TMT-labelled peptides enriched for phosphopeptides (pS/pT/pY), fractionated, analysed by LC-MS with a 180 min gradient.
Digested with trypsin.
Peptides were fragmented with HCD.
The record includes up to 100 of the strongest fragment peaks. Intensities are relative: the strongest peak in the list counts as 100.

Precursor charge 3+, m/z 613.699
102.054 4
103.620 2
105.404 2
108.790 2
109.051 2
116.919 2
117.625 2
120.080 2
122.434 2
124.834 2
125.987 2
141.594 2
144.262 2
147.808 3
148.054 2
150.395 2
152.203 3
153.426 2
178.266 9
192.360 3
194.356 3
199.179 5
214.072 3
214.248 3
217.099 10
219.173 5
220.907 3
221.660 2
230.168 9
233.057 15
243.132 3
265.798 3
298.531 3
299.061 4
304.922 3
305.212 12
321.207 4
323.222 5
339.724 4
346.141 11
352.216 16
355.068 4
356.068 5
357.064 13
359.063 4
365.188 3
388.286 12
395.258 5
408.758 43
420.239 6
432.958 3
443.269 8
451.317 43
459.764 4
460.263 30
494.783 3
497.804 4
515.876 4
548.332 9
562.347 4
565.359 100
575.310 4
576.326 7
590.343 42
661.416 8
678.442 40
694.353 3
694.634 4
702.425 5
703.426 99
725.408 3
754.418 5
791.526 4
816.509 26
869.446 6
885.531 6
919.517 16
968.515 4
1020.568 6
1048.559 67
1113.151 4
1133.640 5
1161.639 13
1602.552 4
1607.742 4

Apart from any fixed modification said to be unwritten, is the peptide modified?
Yes, the peptide is modified: a TMTpro tag on the N-terminus and a TMTpro tag on K11.

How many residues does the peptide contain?
11 residues long.

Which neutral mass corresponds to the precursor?
The value is 1838.075 Da, the product of (m/z − 1.00728) and 3.

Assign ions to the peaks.
y1 +K[+304.2071]: 451.317
y2 +N: 565.359
y3 +I: 678.442
y3(2+): 339.724
y4 +L: 791.526
b1 +[+304.2071]-D: 420.239
b3 +GI: 590.343
b4 +I: 703.426
b5 +L: 816.509
b6 +C: 919.517
b7 +E: 1048.559
b8 +L: 1161.639
y2-NH3: 548.332
y3-NH3: 661.416
a3: 562.347
a7: 1020.568
a8: 1133.640
LC internal: 217.099
CE internal: 233.057
EL internal: 243.132
LCE internal: 346.141
IILC internal: 443.269
Imm-E: 102.054
cleaved tag: 305.212

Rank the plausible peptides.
{"[+304.2071]-DGIILCELINK[+304.2071]": 0.99}